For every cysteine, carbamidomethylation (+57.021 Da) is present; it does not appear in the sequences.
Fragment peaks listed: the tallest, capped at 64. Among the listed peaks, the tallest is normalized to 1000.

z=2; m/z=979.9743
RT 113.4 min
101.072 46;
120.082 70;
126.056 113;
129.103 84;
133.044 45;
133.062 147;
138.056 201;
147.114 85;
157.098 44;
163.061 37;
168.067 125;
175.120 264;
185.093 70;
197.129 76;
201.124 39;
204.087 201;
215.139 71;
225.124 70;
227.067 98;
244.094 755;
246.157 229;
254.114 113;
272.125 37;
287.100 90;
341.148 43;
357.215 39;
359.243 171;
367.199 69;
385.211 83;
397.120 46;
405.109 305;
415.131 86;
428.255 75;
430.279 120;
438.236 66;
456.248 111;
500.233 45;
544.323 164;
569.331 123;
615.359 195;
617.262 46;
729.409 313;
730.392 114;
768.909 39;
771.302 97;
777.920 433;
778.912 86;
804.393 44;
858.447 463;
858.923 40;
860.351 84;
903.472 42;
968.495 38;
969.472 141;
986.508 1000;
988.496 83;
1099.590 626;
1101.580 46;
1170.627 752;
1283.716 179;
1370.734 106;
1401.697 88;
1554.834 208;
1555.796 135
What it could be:
1. DQ[Deamidated]CPSSLAIQENANALAR (confidence 99%)
Elemental formula: C79H131N25O31S; Mass error: +9.0 ppm; Cleavages seen: 14 of 17; Protein match: Fructose-bisphosphate aldolase B (ALDOB, P05062); Residues: 156-173; Organism: Homo sapiens; Precursor neutral mass: 1957.934 Da
Peak assignments: y9 986.508 | EN internal 244.094 | y11 1170.627 | y10 1099.590 | y8 858.447 | y15 2+ 777.920 | y7 729.409 | b3 405.109 | y1 175.120 | y2 246.157 | y15 1554.834 | y6 615.359 | y12 1283.716 | y3 359.243 | y5 544.323 | y9-NH3 969.472 | PSSLAI internal 569.331 | y4 430.279 | PSS-H2O internal 254.114 | PSSLA internal 456.248 | y13 1370.734 | b2-H2O 227.067 | b7-H2O 771.302 | b8 860.351 | PSSL internal 385.211 | PS internal 185.093 | Imm-Q 101.072 | Imm-C(cam) 133.044 | PS-CO internal 157.098 | y15-H2O 2+ 768.909 | SL internal 201.124 | y9-H2O 968.495 | PSS internal 272.125

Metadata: This one is from Homo sapiens. Sample details: method: Q Exactive, LC-MS/MS. The spectra were recorded with HCD fragmentation.